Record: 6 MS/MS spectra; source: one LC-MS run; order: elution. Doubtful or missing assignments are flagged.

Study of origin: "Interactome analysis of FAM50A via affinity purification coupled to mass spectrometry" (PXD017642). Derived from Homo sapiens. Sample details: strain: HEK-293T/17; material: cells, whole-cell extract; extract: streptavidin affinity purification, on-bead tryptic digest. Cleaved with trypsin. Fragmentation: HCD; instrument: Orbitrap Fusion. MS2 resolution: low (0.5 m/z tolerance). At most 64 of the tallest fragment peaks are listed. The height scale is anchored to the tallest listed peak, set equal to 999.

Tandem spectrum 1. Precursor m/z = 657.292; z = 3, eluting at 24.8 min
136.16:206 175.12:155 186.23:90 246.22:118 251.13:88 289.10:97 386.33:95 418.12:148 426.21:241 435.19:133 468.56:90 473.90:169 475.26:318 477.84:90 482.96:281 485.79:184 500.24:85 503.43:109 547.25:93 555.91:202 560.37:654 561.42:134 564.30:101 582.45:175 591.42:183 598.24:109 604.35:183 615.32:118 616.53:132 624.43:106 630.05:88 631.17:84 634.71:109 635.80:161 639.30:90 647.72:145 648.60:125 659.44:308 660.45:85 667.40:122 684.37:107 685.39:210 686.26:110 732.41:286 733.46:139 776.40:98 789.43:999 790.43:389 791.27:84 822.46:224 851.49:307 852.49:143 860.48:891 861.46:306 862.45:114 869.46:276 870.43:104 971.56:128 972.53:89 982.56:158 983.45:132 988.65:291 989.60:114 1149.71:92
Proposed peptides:
  GHNSSN(+0.98)SPSLQAGGAEGAGDR (65%)
  GHN(+0.98)SSNSPSLQAGGAEGAGDR (30%)
The peaks do not settle the modification site.
Precursor neutral mass: 1968.854 Da
Labelled peaks for the leading candidate: 175.12: y(1); 475.26: y(5); 482.96: b(10)-H2O++; 555.91: b(11)++; 582.45: b(12)-H2O++; 591.42: b(12)++; 598.24: b(6); 604.35: y(6); 685.39: b(7); 686.26: b(7) isotope; 732.41: y(8); 733.46: y(8) isotope; 789.43: y(9); 790.43: y(9) isotope; 851.49: b(9)-H2O; 852.49: b(9)-H2O isotope; 860.48: y(10); 861.46: y(10) isotope; 869.46: b(9); 870.43: b(9) isotope; 982.56: b(10); 988.65: y(11); 989.60: y(11) isotope

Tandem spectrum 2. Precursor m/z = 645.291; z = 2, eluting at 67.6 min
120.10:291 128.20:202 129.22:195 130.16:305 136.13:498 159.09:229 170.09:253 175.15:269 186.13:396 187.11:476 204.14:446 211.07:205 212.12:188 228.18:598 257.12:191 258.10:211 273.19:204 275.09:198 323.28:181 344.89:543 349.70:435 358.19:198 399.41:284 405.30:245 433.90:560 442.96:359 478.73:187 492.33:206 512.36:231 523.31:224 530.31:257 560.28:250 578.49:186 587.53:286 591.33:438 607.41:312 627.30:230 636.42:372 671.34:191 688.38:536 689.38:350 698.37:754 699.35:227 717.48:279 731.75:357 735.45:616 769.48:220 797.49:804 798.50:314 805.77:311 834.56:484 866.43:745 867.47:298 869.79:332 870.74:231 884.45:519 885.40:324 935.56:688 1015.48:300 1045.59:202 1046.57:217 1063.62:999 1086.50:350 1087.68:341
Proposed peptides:
  HYGPGWVSMANA (99%)
Matched intensity: 38% | Bonds covered: 7 of 11 | Precursor neutral mass: 1288.567 Da
Labelled peaks: 136.13: immonium Y; 159.09: immonium W; 186.13: y(2)-H2O; 204.14: y(2); 257.12: y(3)-H2O; 258.10: y(3)-NH3; 273.19: a(2); 275.09: y(3); 349.70: b(6)++; 358.19: b(3); 399.41: b(7)++; 512.36: b(5); 636.42: precursor-H2O++; 698.37: b(6); 699.35: b(6) isotope; 797.49: b(7); 798.50: b(7) isotope; 866.43: b(8)-H2O; 867.47: b(8)-H2O isotope; 884.45: b(8); 885.40: b(8) isotope; 1015.48: b(9); 1086.50: b(10)

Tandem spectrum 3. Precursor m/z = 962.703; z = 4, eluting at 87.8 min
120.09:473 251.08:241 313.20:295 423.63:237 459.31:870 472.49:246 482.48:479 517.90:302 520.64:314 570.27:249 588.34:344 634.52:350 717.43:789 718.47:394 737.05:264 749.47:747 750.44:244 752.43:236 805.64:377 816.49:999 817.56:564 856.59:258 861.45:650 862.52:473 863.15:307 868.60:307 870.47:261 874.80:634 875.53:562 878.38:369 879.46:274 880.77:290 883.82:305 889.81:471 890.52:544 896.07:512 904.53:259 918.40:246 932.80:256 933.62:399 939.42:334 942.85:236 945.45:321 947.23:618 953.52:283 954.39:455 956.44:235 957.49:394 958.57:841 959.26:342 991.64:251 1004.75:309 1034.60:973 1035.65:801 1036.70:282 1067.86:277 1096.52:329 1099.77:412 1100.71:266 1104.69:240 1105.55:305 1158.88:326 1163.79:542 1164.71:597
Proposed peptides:
  N(+0.98)GSFWRPPPLNPYLHGM(+15.99)SEEQETEAFVEEPSKK (80%)
Precursor neutral mass: 3846.783 Da
Labelled peaks: 120.09: immonium F; 423.63: b(7)++; 459.31: y(4); 472.49: b(8)++; 482.48: y(8)++; 588.34: y(5); 634.52: b(11)++; 717.43: y(6); 718.47: y(6) isotope; 737.05: y(19)+++; 749.47: b(6); 750.44: b(6) isotope; 816.49: y(7); 817.56: y(7) isotope; 861.45: y(22)+++; 896.07: b(23)+++; 918.40: b(16)++; 958.57: precursor-H2O++++; 991.64: b(17)++; 1034.60: y(9); 1035.65: y(9) isotope; 1099.77: b(19)++; 1104.69: y(19)++

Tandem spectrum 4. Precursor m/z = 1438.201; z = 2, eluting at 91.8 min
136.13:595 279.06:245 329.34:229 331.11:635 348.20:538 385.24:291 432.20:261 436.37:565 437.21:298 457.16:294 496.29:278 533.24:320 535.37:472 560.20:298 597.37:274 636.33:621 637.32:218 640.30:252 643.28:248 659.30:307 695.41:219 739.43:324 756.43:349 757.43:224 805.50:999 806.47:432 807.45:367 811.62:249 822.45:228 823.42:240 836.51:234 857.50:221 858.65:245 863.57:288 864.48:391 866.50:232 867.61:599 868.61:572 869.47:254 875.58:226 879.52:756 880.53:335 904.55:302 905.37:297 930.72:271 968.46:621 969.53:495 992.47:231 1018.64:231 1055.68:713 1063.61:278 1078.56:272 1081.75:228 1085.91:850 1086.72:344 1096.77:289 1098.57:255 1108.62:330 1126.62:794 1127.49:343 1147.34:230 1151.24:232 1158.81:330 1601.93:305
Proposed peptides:
  YVLTGRYDSAPATDGSGTALGWTVAW(+31.99)K (35%)
Precursor neutral mass: 2874.387 Da
Labelled peaks: 348.20: a(3); 436.37: y(3); 535.37: y(4); 636.33: y(5); 637.32: y(5) isotope; 822.45: y(6); 836.51: b(7)-NH3; 866.50: y(17)-H2O++; 875.58: y(17)++; 879.52: y(7); 880.53: y(7) isotope; 968.46: b(8); 992.47: y(8); 1055.68: b(9); 1063.61: y(9); 1098.57: a(10); 1108.62: b(10)-H2O; 1126.62: b(10); 1127.49: b(10) isotope

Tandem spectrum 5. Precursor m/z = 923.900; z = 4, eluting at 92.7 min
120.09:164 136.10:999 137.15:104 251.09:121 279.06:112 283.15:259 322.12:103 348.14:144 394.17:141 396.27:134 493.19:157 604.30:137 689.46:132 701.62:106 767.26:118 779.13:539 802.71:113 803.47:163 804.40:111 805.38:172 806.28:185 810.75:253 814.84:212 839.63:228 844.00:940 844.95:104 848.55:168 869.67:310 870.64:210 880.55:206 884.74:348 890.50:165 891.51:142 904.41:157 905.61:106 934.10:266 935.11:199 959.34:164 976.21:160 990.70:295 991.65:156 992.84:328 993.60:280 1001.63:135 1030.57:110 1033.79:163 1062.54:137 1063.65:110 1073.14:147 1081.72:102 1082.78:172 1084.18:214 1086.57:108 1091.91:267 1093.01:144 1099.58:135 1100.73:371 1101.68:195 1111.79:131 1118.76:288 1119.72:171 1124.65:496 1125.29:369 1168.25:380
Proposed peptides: unidentified
Precursor neutral mass: 3691.571 Da

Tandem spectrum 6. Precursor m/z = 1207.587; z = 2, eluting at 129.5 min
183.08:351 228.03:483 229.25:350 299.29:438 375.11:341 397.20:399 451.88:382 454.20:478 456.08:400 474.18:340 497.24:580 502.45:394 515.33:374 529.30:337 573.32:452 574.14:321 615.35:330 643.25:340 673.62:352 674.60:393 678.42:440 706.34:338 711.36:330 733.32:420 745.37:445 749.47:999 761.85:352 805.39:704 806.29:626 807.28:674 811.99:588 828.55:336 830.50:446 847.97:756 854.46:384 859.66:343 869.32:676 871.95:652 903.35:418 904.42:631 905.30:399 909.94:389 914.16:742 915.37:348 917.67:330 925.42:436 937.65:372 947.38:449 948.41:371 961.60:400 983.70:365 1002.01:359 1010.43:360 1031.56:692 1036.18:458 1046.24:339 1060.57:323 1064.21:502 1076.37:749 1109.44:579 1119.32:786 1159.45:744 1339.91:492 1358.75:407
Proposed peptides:
  VADGMVFGALLPCEECSGQLVFK isolated at M+1 (80%)
Precursor neutral mass: 2413.159 Da (M+1 peak)
Labelled peaks: 474.18: b(5); 573.32: b(6); 830.50: b(9)-H2O; 961.60: b(10); 1010.43: y(9); 1036.18: y(19)++